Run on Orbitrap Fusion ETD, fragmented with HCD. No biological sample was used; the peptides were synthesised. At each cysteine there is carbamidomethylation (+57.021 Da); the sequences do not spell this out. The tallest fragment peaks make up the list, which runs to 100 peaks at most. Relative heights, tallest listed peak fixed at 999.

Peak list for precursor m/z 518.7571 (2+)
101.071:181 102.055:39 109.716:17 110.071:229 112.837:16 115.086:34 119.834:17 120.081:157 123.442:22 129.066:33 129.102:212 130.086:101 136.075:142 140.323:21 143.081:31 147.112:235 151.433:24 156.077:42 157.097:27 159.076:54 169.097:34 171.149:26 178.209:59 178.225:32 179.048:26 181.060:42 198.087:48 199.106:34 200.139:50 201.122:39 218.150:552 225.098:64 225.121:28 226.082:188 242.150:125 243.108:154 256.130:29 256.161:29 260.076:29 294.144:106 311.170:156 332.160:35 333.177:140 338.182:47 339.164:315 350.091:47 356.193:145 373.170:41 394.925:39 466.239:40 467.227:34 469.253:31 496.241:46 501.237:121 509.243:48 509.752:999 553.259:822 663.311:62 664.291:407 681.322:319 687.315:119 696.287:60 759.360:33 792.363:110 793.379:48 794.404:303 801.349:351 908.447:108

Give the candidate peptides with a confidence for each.
QNLQGYDAK
Confidence: confident

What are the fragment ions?
- 147.112: y(1)
- 218.150: y(2)
- 333.177: y(3)
- 496.241: y(4)
- 553.259: y(5)
- 681.322: y(6)
- 794.404: y(7)
- 908.447: y(8)
- 243.108: b(2)
- 356.193: b(3)
- 129.102: y(1)-H2O
- 130.086: y(1)-NH3
- 200.139: y(2)-H2O
- 201.122: y(2)-NH3
- 663.311: y(6)-H2O
- 664.291: y(6)-NH3
- 332.160: y(6)-H2O^2
- 225.098: b(2)-H2O
- 226.082: b(2)-NH3
- 338.182: b(3)-H2O
- 339.164: b(3)-NH3
- 466.239: b(4)-H2O
- 467.227: b(4)-NH3
- 687.315: b(6)-NH3
- 801.349: b(7)-H2O
- 101.071: a(1)
- 509.752: parent-H2O^2
- 242.150: internal-LQ
- 136.075: imm. Y

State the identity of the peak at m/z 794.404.
Peak at m/z 794.404, assigned y(7): the last 7 residues (LQGYDAK), charge 1+.

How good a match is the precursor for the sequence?
The expected m/z is 518.7565, making the error +1.1 ppm.